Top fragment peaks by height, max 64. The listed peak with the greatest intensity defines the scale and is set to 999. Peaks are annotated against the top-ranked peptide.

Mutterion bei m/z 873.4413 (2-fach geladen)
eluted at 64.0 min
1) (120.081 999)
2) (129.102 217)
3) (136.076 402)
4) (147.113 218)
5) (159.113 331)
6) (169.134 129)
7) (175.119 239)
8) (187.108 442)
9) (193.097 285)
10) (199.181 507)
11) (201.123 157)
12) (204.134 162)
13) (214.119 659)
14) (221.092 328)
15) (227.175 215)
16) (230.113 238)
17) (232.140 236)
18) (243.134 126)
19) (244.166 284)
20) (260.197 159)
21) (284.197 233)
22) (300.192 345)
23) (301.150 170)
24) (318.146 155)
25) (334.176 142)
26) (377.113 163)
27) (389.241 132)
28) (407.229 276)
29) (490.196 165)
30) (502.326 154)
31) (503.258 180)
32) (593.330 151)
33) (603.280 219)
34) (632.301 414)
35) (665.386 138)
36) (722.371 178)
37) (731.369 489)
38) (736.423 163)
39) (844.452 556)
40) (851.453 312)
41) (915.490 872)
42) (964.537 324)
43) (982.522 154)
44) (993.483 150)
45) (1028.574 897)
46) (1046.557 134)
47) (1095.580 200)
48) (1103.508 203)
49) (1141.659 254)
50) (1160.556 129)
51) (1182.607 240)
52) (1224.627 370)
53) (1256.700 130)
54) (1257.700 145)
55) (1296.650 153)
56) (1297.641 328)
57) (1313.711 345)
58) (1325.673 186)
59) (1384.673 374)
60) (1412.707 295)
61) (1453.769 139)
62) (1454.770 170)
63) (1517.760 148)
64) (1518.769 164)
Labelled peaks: y1 +K 147.11; y2 +G 204.13; y5 +FLE 593.33; y6 +E 722.37; y8 +FL 982.52; y12 1224.63; y13 +T 1325.67; y14 +S 1412.71; b2 +GY 221.09; b3 +I 334.18; y1-H2O 129.10; y2-NH3 187.11; a2 193.10; F immonium 120.08; Y immonium 136.08
Plausible peptides:
* GYISTGGGAFLEFLEGK	almost certain
Calculated mass: 1744.8672 Da
Precursor error: +0.5 ppm
Intensity explained: 26%

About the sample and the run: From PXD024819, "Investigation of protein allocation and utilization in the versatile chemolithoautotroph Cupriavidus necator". Species of origin: Cupriavidus necator H16. Conditions of this sample: strain: H16 (DSM 428); genome: GCA_000009285.2; material: whole cells; setting: chemostat steady state; medium: minimal medium, ammonium limitation (fructose carbon source); dilution rate: 0.20 per hour. Protein digestion was performed with trypsin. Mass spectrometer Q Exactive HF, fragmentation HCD.